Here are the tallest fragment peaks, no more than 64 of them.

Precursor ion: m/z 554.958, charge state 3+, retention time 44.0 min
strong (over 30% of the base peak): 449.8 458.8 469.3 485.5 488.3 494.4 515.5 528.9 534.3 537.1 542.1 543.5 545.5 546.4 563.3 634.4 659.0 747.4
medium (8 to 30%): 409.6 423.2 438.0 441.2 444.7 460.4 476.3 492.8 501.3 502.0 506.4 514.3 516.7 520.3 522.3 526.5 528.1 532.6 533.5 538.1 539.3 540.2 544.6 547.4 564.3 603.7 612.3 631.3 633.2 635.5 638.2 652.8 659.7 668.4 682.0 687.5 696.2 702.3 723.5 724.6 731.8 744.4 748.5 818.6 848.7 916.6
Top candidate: QSEKDRATLLSQMR
Confidence: near certain
Formula: C67H119N23O24S | Monoisotopic mass: 1661.8519 Da | Matched intensity: 21% | Source protein: Pericentrin (Pcnt, P48725) | Taxon: Mus musculus | Precursor neutral mass: 1661.852 Da
Matched peaks:
mz,ion
458.8,b8 2+
460.4,y8 2+
515.5,b9 2+
634.4,y5
635.5,y5 M+1
724.6,y12 2+
744.4,b6
747.4,y6
748.5,y6 M+1

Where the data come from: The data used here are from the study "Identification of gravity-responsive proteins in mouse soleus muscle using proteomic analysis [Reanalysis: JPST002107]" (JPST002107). The sample comes from Mus musculus. The peptides come from proteins digested with trypsin. The measurements used LTQ Orbitrap Elite as the mass spectrometer and CID for fragmentation. Fragments were measured at unit resolution, so match them within 0.5 m/z.